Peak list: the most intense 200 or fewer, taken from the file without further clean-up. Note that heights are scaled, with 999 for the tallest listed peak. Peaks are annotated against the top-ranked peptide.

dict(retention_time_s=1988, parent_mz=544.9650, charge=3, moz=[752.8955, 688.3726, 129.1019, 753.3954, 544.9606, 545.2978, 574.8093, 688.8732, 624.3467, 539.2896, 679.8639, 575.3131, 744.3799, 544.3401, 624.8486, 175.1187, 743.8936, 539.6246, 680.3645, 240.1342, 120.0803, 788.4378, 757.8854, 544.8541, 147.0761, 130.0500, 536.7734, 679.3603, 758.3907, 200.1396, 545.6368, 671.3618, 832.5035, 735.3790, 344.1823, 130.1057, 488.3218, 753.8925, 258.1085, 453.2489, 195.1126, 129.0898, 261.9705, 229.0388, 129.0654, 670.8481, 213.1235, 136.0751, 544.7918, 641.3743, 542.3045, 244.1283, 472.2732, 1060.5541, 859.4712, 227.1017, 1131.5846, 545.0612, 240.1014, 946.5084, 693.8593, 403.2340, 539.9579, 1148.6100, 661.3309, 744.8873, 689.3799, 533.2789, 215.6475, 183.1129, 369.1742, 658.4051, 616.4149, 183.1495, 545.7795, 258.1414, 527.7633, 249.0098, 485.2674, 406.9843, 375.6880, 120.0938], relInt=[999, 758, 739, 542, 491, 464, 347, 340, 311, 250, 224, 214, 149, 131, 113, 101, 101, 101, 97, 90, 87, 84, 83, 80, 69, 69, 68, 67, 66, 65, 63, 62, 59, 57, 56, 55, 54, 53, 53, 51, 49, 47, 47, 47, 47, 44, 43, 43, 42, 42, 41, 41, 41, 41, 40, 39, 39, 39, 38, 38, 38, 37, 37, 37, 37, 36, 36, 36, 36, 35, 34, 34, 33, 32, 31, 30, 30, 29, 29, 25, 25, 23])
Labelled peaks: 120.0803: F immonium; 175.1187: y1; 215.6475: y3++; 240.1342: b2-H2O; 258.1085: internal-EQ; 258.1414: b2; 369.1742: b3-NH3; 403.2340: y6++; 485.2674: b4; 539.2896: y9++; 542.3045: y4-NH3; 544.9606: precursor+++; 545.2978: precursor+++ isotope; 545.6368: precursor+++ 2nd isotope; 574.8093: y10++; 575.3131: y10++ isotope; 624.3467: y11++; 624.8486: y11++ isotope; 641.3743: y5-NH3; 658.4051: y5; 679.3603: y12-H2O++; 679.8639: y12-NH3++; 680.3645: y12-NH3++ isotope; 688.3726: y12++; 688.8732: y12++ isotope; 689.3799: y12++ 2nd isotope; 743.8936: y13-H2O++; 744.3799: y13-NH3++; 744.8873: y13-NH3++ isotope; 752.8955: y13++; 753.3954: y13++ isotope; 753.8925: y13++ 2nd isotope; 788.4378: y6-NH3; 859.4712: y7-NH3; 946.5084: y8-NH3; 1060.5541: y9-NH3; 1131.5846: y10-NH3; 1148.6100: y10
Best match: KEQVANSAFVERVR
Probability correct: 99%
Modified residues: none
Formula: C70H117N23O22
Theoretical neutral mass: 1631.8744 Da
Error: -0.7 ppm
Matched intensity: 69%
Residues whose order the peaks leave open: N6-A8, V10-E11, R12-V13

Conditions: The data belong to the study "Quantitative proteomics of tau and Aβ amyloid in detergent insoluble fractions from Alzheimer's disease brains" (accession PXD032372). In terms of species, the sample is from Homo sapiens. Recorded for this sample: material: frontal cortex; clinical group: Alzheimer's disease. Enzyme: Lys-N. Spectra were acquired by HCD fragmentation; the instrument was Orbitrap Eclipse.